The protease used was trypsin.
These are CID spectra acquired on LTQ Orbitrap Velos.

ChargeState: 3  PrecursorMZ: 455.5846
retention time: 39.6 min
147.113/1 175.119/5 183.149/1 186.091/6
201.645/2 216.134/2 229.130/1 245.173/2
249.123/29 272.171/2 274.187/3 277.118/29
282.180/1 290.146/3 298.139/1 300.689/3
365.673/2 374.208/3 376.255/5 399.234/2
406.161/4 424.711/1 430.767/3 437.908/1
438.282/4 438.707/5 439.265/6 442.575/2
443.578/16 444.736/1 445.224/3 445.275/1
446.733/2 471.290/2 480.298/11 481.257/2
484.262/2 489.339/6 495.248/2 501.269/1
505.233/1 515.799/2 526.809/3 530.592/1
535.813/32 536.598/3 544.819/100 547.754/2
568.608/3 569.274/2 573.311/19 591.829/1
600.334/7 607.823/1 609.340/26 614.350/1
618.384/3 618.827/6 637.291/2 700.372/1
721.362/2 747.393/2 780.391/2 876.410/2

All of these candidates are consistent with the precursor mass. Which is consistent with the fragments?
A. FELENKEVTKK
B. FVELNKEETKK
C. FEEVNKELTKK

Answer C: FEEVNKELTKK. Matched b and y ions by option: 6 for A, 4 for B and 15 for C.

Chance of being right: 0.99
Fragment matches:
y1	147.11
y4^2+	245.17
a2	249.12
b2	277.12
y5-H2O^2+	300.69
b6-NH3^2+	365.67
y3	376.26
b3	406.16
y7^2+	430.77
b7^2+	438.71
y8-H2O^2+	471.29
y8^2+	480.30
y4	489.34
b8^2+	495.25
b4	505.23
y9-H2O^2+	535.81
y9^2+	544.82
y10-H2O^2+	600.33
y10^2+	609.34
y5	618.38
b7	876.41